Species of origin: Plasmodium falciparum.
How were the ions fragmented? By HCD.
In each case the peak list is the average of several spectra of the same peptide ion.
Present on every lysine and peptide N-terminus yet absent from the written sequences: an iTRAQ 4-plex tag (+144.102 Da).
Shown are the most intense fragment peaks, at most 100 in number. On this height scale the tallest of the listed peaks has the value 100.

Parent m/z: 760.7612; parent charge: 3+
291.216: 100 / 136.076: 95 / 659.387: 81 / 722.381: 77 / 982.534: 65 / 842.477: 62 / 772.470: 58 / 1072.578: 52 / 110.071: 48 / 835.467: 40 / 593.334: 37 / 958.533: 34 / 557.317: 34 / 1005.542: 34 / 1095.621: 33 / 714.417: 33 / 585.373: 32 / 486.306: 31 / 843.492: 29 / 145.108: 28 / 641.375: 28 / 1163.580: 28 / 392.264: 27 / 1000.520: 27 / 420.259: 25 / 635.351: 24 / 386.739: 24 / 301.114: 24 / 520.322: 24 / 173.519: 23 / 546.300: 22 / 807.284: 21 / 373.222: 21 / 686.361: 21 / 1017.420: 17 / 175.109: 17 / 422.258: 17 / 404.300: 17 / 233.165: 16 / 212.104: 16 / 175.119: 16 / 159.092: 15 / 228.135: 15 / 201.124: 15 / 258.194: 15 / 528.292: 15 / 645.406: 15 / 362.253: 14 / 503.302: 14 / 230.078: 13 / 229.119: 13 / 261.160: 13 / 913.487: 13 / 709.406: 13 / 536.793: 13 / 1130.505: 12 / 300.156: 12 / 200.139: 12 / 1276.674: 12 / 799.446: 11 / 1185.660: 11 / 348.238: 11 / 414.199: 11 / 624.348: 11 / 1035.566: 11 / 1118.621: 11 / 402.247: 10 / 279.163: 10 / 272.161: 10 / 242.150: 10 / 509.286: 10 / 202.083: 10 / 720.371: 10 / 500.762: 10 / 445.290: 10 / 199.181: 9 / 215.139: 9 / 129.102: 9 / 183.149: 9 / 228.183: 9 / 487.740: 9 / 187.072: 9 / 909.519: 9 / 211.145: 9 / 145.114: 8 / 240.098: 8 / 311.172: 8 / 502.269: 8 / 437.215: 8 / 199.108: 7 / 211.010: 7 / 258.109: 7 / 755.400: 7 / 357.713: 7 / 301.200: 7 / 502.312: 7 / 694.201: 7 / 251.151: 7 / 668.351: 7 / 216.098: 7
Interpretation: QATTIIADNIIFLSDQTK - near certain
Elemental formula: C96[13C]6H170N24[15N]2O32; Intensity explained: 38%; Backbone bonds with an ion: 13 of 17; Residues whose order the peaks leave open: Q1-T4, A7-D8
Matched peaks: 291.216 -> y1, 659.387 -> b5, 722.381 -> y5, 982.534 -> y7, 772.470 -> b6, 1072.578 -> b9, 835.467 -> y6, 958.533 -> b8, 1095.621 -> y8, 145.108 -> cleaved tag, 641.375 -> b5-H2O, 392.264 -> y2, 635.351 -> y4, 301.114 -> internal ADN, 520.322 -> y3, 546.300 -> b4, 528.292 -> b4-H2O, 300.156 -> internal IAD, 1185.660 -> b10, 414.199 -> internal IADN, 909.519 -> y15-H2O^2, 502.312 -> y3-H2O